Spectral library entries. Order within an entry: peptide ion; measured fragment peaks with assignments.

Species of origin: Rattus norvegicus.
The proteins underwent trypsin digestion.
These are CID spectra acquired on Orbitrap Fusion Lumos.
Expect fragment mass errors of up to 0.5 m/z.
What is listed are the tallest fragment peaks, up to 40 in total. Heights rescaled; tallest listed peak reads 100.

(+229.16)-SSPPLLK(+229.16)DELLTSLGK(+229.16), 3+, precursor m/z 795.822
376.28 [51%] = y1 | 433.40 [29%] = y2
489.34 [19%] | 562.29 [30%]
571.29 [20%] | 633.36 [20%] = y4
648.79 [66%] = b8++ | 669.46 [36%]
713.40 [47%] = b9++ | 734.53 [35%] = y5
769.84 [43%] = b10++ | 776.56 [31%]
780.02 [21%] | 781.62 [33%] = y10++
783.99 [51%] | 785.09 [21%]
786.61 [49%] | 790.00 [17%] = parent-H2O+++
826.56 [34%] = b11++ | 846.70 [33%]
847.60 [18%] | 853.49 [24%]
865.57 [44%] | 870.11 [43%]
870.83 [23%] | 877.23 [20%] = b12++
920.56 [18%] = b13++ | 921.92 [75%]
922.53 [78%] | 935.56 [80%]
991.70 [47%] = y14++ | 993.43 [18%]
1005.84 [22%] = b15++ | 1035.30 [28%] = y15++
1078.89 [34%] | 1089.62 [27%] = y8
1106.12 [23%] | 1114.51 [63%]
1115.46 [100%] | 1116.22 [19%]
How sure: 99%